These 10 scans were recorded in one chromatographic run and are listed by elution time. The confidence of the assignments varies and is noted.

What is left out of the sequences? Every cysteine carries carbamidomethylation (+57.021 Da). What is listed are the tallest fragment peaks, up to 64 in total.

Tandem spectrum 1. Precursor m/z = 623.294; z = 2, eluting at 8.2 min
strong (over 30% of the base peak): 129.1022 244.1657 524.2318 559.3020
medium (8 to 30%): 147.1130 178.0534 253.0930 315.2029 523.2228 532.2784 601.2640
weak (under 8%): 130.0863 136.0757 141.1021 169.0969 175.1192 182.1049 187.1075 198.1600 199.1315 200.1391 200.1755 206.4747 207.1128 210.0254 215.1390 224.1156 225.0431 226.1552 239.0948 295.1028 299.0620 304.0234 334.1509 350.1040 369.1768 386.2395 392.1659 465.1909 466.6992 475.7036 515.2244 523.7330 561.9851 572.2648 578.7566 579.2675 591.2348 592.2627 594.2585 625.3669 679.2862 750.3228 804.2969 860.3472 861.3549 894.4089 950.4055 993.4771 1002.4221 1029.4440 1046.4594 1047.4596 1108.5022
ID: AKPAEAPAAAAPK + an iron(III) ion in place of three protons (+52.911 Da) (site open)
ID confidence: fairly confident
Measured neutral mass: 1244.573 Da
Assigned peaks: {"y1-H2O": 129.1022, "y1-NH3": 130.0863, "y1": 147.1130, "b2": 200.1391, "y2-H2O": 226.1552, "y2": 244.1657, "y3": 315.2029, "y4": 386.2395, "y11 2+": 523.7330, "y12-NH3 2+": 579.2675, "y7": 625.3669, "b9": 860.3472, "b11": 1002.4221}

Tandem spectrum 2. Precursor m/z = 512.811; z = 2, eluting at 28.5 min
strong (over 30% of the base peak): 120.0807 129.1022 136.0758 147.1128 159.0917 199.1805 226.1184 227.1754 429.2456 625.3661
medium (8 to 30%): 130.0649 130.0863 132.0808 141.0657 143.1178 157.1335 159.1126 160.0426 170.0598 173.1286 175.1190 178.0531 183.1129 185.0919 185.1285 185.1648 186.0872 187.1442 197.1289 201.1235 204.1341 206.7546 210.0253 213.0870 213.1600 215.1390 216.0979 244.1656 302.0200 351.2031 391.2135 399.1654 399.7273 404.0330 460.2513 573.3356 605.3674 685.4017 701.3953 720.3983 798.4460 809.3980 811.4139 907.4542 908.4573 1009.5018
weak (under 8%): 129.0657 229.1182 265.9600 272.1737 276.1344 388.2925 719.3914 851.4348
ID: LLPQLTSPR
ID confidence: confident
Measured neutral mass: 1023.607 Da
Assigned peaks: {"y1": 175.1190, "a2": 199.1805, "b2": 227.1754, "y2": 272.1737, "y6 2+": 351.2031, "y7-NH3 2+": 391.2135, "y7 2+": 399.7273, "y4": 460.2513, "y5": 573.3356, "y6": 701.3953, "y7": 798.4460}

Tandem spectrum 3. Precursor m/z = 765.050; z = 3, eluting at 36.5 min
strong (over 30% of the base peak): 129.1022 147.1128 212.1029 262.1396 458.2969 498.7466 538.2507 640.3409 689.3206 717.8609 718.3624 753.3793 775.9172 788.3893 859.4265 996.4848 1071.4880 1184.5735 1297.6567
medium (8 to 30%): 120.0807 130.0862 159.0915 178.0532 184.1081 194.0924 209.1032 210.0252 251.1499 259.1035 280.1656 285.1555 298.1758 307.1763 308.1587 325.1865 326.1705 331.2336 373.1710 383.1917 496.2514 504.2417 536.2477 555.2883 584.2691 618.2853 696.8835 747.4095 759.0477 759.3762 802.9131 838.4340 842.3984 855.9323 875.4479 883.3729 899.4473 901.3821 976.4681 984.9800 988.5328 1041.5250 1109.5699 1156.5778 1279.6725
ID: QT(-18.01)IGNSCGTIGLIHAVANNQDK
ID confidence: fairly confident
Measured neutral mass: 2292.128 Da
Assigned peaks: {"y1-H2O": 129.1022, "y1-NH3": 130.0862, "y1": 147.1128, "a2": 184.1081, "b2-H2O": 194.0924, "internal-HA": 209.1032, "b2": 212.1029, "internal-IH": 251.1499, "internal-GNS": 259.1035, "y2": 262.1396, "internal-IGN": 285.1555, "b3-H2O": 307.1763, "b3-NH3": 308.1587, "b3": 325.1865, "y3-NH3": 373.1710, "b5": 496.2514, "y9 2+": 498.7466, "y4": 504.2417, "y10 2+": 555.2883, "y5": 618.2853, "y12 2+": 640.3409, "y6": 689.3206, "y13 2+": 696.8835, "b14 2+": 717.8609, "b14 2+ isotope": 718.3624, "y14 2+": 747.4095, "b15 2+": 753.3793, "precursor-H2O 3+": 759.0477, "precursor-NH3 3+": 759.3762, "y15 2+": 775.9172, "y7": 788.3893, "b16 2+": 802.9131, "b17 2+": 838.4340, "y8-NH3": 842.3984, "y16 2+": 855.9323, "y8": 859.4265, "b9-H2O": 883.3729, "y17 2+": 899.4473, "b9": 901.3821, "y19-NH3 2+": 976.4681, "y19 2+": 984.9800, "y9": 996.4848, "y20 2+": 1041.5250, "b11": 1071.4880, "y10": 1109.5699, "a12": 1156.5778, "b12": 1184.5735, "y12": 1279.6725, "b13": 1297.6567}

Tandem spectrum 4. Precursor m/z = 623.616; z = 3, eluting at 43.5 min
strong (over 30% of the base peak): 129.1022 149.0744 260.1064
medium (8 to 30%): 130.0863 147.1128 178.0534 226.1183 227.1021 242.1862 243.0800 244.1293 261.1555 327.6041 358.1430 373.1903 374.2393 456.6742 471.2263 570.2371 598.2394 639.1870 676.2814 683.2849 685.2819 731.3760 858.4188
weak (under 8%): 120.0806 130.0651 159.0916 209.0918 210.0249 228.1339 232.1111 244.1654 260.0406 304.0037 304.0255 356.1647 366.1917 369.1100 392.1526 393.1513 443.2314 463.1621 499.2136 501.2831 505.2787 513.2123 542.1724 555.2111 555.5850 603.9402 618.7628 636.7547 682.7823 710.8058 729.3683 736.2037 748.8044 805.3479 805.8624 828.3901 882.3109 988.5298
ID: MQLKPMEINPEMLNK with an iron(III) ion in place of three protons (+52.911 Da) (unlocalised)
ID confidence: fairly confident
Measured neutral mass: 1867.826 Da
Assigned peaks: {"y1-H2O": 129.1022, "y1-NH3": 130.0863, "y1": 147.1128, "a2": 232.1111, "b2-NH3": 243.0800, "y2-NH3": 244.1293, "b2": 260.1064, "y2": 261.1555, "b3-NH3": 356.1647, "internal-PEM": 358.1430, "y6 2+": 366.1917, "b3": 373.1903, "y3": 374.2393, "internal-PEML": 471.2263, "b4": 501.2831, "y4": 505.2787, "b11 2+": 682.7823, "y6": 731.3760, "y7-NH3": 828.3901}

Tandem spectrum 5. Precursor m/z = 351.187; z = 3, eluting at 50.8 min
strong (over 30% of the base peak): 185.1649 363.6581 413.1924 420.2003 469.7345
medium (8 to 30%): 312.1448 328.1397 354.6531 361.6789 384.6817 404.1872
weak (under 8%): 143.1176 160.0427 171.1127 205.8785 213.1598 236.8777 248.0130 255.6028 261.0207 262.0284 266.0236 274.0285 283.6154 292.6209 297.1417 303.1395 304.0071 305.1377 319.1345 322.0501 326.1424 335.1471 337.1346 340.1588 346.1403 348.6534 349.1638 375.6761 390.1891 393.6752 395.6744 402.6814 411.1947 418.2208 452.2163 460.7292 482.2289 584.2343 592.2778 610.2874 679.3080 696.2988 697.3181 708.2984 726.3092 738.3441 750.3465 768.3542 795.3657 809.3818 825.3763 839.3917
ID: LLQIIDKR + an iron(III) ion in place of three protons (+52.911 Da) (site open)
ID confidence: fairly confident
Measured neutral mass: 1050.539 Da
Assigned peaks: {"y4-H2O 2+": 283.6154, "y4 2+": 292.6209, "y5-H2O 2+": 340.1588, "y5 2+": 349.1638, "y6-H2O 2+": 404.1872, "y6 2+": 413.1924, "y7-H2O 2+": 460.7292, "y7 2+": 469.7345, "y4": 584.2343, "y5-H2O": 679.3080, "y5": 697.3181, "y6": 825.3763}

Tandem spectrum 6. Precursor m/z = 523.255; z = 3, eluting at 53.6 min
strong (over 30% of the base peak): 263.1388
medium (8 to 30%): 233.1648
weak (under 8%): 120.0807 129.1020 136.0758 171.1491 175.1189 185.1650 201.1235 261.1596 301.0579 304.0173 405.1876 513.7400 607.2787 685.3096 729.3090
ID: VVLDDKDYFLFR plus a calcium ion in place of two protons (+37.947 Da), site not determined
ID confidence: tentative
Measured neutral mass: 1566.743 Da
Assigned peaks: {"immonium F": 120.0807, "immonium Y": 136.0758, "a2": 171.1491, "y1": 175.1189, "y7 2+": 513.7400, "y10 2+": 685.3096}

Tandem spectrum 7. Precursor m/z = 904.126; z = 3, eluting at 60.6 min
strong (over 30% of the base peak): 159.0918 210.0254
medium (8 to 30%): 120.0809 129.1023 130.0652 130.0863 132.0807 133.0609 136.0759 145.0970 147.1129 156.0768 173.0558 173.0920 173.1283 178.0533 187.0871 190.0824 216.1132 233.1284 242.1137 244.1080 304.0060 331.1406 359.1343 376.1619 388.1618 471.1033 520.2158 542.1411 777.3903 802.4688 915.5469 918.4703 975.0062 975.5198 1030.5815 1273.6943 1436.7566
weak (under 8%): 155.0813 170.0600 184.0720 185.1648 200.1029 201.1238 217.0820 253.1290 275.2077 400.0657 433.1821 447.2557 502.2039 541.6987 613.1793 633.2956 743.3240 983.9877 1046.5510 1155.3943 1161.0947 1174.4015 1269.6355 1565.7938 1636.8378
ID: ATSEDGTVIAQAEYGSVDIGEEVLKK with an M+1 precursor
ID confidence: confident
Measured neutral mass: 2709.356 Da (M+1 peak)
Assigned peaks: {"y1-H2O": 129.1023, "y1-NH3": 130.0863, "immonium Y": 136.0759, "a2": 145.0970, "y1": 147.1129, "b2-H2O": 155.0813, "b2": 173.0920, "b3-H2O": 242.1137, "y2": 275.2077, "b8-H2O": 743.3240, "y7": 802.4688, "y8": 915.5469, "y17 2+": 918.4703, "y18 2+": 975.0062, "y9": 1030.5815, "y22 2+": 1161.0947, "y12": 1273.6943, "y13": 1436.7566, "y14": 1565.7938, "y15": 1636.8378}

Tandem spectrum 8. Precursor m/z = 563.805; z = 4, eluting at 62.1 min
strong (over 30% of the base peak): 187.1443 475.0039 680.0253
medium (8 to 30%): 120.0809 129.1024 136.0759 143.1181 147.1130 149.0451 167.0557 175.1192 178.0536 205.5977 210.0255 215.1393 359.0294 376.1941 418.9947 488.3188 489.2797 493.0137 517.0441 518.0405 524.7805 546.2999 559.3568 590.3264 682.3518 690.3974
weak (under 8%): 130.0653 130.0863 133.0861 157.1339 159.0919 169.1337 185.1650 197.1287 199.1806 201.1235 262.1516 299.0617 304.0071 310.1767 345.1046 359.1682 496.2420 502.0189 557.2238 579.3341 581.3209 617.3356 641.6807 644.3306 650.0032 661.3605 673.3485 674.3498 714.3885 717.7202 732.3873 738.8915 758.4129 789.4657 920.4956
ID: KVQHQDALQISDVVMASLLR with an M+1 precursor
ID confidence: leaning
Measured neutral mass: 2251.191 Da (M+1 peak)
Assigned peaks: {"y1": 175.1192, "y4": 488.3188, "b9 2+": 524.7805, "y5": 559.3568, "b10 2+": 581.3209, "b12-H2O 2+": 673.3485, "b12 2+": 682.3518, "y6": 690.3974, "y7": 789.4657, "b8": 920.4956}

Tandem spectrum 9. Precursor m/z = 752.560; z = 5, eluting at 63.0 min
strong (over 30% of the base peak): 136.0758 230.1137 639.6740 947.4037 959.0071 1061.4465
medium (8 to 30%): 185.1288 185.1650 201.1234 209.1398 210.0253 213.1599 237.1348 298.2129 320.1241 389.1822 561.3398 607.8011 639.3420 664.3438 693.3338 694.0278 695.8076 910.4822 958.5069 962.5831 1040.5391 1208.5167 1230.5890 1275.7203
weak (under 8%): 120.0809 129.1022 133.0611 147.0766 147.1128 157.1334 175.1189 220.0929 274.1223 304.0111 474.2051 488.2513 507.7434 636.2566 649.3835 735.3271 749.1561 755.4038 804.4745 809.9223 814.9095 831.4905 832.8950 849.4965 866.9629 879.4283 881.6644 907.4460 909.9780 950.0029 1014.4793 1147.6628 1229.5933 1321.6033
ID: HVGDLGNVTADKDGVADVSIEDSVISLSGDHCIIGR plus a calcium ion in place of two protons (+37.947 Da), site not determined
ID confidence: tentative
Measured neutral mass: 3757.764 Da
Assigned peaks: {"y1": 175.1189, "a2": 209.1398, "b2": 237.1348, "y9 2+": 507.7434, "y11 2+": 607.8011, "y12 2+": 664.3438, "b7": 693.3338, "precursor-NH3 5+": 749.1561, "y6": 755.4038, "y15 2+": 814.9095, "b17 2+": 832.8950, "y9": 1014.4793}

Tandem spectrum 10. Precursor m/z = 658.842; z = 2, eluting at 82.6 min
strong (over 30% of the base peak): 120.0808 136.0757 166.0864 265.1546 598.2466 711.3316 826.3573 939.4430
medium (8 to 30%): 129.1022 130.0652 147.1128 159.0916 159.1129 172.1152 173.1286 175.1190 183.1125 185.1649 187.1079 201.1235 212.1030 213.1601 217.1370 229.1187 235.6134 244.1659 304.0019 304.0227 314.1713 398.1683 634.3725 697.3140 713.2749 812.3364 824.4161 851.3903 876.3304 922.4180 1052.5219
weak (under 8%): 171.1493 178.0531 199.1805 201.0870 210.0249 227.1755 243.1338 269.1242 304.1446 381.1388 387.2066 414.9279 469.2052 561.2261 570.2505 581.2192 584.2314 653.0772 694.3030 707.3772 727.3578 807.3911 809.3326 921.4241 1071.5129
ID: LDPNGEAEILVF
ID confidence: confident
Measured neutral mass: 1315.669 Da
Assigned peaks: {"immonium F": 120.0808, "y1": 166.0864, "a2": 201.1235, "b2": 229.1187, "y2": 265.1546, "internal-PNG": 269.1242, "internal-AEI": 314.1713, "internal-PNGE": 398.1683, "internal-PNGEA": 469.2052, "internal-PNGEAE": 598.2466, "b7": 697.3140, "b8-NH3": 809.3326, "b8": 826.3573, "b9-H2O": 921.4241, "b9-NH3": 922.4180, "b9": 939.4430, "b10": 1052.5219}

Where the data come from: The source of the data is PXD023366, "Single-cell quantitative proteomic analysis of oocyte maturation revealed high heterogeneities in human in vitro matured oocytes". Species sampled: Homo sapiens. Recorded for this sample: material: oocyte (single cell); time: germinal vesicle stage; treatment: none (immature). The proteins had been digested by trypsin. Peptides were fragmented with HCD and the spectra were recorded on Q Exactive HF.